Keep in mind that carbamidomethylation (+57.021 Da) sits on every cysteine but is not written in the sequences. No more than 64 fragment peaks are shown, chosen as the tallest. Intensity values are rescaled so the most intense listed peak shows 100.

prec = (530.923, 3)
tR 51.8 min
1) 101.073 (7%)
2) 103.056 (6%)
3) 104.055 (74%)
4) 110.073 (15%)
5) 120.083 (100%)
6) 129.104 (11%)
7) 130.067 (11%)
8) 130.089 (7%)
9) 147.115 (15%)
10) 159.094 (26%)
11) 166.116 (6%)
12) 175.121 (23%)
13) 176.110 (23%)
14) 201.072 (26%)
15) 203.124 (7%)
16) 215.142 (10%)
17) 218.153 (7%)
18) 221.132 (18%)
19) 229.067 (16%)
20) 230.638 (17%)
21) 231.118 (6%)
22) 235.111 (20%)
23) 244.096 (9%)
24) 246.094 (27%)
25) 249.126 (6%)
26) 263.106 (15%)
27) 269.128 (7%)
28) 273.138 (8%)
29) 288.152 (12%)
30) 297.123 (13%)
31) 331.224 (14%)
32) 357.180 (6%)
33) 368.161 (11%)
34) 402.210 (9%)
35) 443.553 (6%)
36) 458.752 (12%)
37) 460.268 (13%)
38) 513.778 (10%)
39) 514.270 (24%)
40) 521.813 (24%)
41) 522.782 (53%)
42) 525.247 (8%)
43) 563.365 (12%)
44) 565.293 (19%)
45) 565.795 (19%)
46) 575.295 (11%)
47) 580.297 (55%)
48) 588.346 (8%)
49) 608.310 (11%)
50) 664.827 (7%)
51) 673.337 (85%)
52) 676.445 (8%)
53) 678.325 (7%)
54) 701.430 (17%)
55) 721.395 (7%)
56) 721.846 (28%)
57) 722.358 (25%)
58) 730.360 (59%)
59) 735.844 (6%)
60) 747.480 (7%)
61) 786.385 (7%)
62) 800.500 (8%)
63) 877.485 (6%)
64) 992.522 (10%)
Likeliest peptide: MNWDQLLDDERR (prob. 99%)
Mods: none; Monoisotopic mass: 1589.7256 Da; Explained intensity: 53%; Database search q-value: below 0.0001; Precursor neutral mass: 1589.747 Da; Stretches of unproven order: L7-D8
Peak annotations:
175.121: y1
331.224: y2
166.116: y2²⁺
460.268: y3
230.638: y3²⁺
575.295: y4
288.152: y4²⁺
402.210: y6²⁺
458.752: y7²⁺
522.782: y8²⁺
580.297: y9²⁺
673.337: y10²⁺
730.360: y11²⁺
246.094: b2
786.385: y6-NH3
513.778: y8-H2O²⁺
514.270: y8-NH3²⁺
664.827: y10-NH3²⁺
721.846: y11-NH3²⁺
229.067: b2-NH3
525.247: prec-NH3³⁺
244.096: DQ internal
357.180: DQL internal
101.073: Imm-Q
104.055: Imm-M
159.094: Imm-W

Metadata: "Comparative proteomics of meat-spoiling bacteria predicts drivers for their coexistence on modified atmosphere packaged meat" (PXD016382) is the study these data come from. Sample details: material: bacterial cells; medium: meat simulation medium; time: exponential growth phase. Peptides were generated by digestion with trypsin. The peptide ions were fragmented by HCD; the mass spectrometer was Q Exactive HF-X.